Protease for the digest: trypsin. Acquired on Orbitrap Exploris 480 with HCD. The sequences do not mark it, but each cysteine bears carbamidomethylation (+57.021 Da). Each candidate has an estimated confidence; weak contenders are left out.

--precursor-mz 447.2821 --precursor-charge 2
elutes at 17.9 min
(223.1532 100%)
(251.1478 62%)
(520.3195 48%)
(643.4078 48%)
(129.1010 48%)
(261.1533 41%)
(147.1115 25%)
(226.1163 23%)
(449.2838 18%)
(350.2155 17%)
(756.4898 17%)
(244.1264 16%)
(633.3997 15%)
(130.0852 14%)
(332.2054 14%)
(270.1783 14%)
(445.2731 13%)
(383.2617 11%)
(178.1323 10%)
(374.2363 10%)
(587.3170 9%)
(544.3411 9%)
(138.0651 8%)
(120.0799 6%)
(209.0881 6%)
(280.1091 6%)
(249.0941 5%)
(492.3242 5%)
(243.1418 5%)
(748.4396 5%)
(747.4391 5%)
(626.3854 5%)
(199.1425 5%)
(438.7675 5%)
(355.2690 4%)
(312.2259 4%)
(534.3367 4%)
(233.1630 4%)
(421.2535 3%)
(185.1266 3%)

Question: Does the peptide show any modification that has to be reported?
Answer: No reportable modification.

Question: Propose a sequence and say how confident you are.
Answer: HIVVAINK [0.99]

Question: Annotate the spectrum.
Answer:
y1-H2O: 129.1010
y1-NH3: 130.0852
y1: 147.1115
int AI: 185.1266
int VV: 199.1425
a2: 223.1532
y2-H2O: 243.1418
y2-NH3: 244.1264
b2: 251.1478
y2: 261.1533
int VVA: 270.1783
int IVV: 312.2259
b3-H2O: 332.2054
b3: 350.2155
y3: 374.2363
int IVVA: 383.2617
precursor-NH3(2+): 438.7675
y4: 445.2731
b4: 449.2838
a5: 492.3242
b5: 520.3195
y5: 544.3411
y6-NH3: 626.3854
b6: 633.3997
y6: 643.4078
b7: 747.4391
y7: 756.4898

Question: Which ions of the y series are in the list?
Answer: y1, y2, y3, y4, y5, y6 and y7.

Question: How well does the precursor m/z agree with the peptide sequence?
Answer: Calculated m/z 447.2820 implies an error of +0.2 ppm.